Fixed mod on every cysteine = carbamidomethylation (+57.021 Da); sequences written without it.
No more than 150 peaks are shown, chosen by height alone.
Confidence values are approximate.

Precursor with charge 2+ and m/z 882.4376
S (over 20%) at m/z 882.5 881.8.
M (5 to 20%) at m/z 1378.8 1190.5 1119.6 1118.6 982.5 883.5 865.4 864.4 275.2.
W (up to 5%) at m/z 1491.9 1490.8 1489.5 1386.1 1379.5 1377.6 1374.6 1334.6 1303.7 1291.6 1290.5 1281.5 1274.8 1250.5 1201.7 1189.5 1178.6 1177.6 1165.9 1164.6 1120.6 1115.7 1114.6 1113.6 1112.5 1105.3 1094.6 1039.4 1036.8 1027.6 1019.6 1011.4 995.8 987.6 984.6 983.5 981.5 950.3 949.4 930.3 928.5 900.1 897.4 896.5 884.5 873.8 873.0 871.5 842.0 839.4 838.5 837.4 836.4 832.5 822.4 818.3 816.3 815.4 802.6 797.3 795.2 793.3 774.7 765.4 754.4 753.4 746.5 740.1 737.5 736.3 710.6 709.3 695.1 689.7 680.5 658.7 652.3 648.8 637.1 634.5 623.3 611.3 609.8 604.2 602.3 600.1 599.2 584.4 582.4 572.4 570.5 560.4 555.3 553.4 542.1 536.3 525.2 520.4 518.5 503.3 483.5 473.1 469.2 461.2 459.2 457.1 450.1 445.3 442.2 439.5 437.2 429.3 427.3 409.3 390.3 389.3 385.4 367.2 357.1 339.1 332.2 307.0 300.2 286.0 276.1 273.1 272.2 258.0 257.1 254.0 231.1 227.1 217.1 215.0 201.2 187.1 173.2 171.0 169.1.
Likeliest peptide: TDYGYHVIYVYDKK [confident]
Calculated mass: 1762.8566 Da
Share of listed intensity explained: 12%
Bonds covered: 10 of 13
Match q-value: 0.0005
Neutral mass: 1762.861 Da
Order not fixed by the main ion series: T1-D2, Y3-G4
Peak identities:
217.1 b(2)
275.2 y(2)
390.3 y(3)
437.2 b(4)
536.3 y(4)-NH3
553.4 y(4)
600.1 b(5)
652.3 y(5)
709.3 a(6)
815.4 y(6)
816.3 y(6) isotope
836.4 b(7)
837.4 b(7) isotope
928.5 y(7)
949.4 b(8)
950.3 b(8) isotope
1027.6 y(8)
1112.5 b(9)
1113.6 b(9) isotope
1164.6 y(9)
1374.6 b(11)

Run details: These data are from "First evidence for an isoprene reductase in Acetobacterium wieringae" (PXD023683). The digestion used trypsin. Instrument and fragmentation method: Orbitrap Fusion Lumos, HCD. Low-resolution MS/MS; allow 0.5 m/z on fragment masses.